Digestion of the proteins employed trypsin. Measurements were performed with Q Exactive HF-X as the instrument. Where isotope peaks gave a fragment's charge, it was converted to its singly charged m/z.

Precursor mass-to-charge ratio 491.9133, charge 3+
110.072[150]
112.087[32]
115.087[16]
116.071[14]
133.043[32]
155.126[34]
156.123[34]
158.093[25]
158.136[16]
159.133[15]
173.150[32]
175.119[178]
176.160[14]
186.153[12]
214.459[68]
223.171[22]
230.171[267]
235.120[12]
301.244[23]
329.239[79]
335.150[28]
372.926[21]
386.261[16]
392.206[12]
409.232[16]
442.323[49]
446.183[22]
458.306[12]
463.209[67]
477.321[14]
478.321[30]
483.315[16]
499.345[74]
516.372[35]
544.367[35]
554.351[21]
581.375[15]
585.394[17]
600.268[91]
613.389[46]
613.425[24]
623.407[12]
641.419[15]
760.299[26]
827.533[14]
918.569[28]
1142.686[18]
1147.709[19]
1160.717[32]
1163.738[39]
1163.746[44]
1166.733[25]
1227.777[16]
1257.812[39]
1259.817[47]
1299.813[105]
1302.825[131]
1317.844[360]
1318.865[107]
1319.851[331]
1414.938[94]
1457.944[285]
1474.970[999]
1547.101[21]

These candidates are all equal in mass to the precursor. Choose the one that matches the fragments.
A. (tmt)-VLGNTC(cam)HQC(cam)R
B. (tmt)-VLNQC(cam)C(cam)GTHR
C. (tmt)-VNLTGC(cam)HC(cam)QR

The peptide is (tmt)-VLGNTC(cam)HQC(cam)R (A).

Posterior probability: 99%
Peaks accounted for:
| m/z | ion |
|---|---|
| 175.119 | y1 |
| 335.150 | y2 |
| 463.209 | y3 |
| 600.268 | y4 |
| 760.299 | y5 |
| 329.239 | b1 |
| 442.323 | b2 |
| 499.345 | b3 |
| 613.389 | b4 |
| 158.093 | y1-17 |
| 446.183 | y3-17 |
| 301.244 | a1 |
| 585.394 | a4 |
| 110.072 | imm H |
| 112.087 | imm R-17 |
| 133.043 | imm C(cam) |
| 230.171 | intact tag |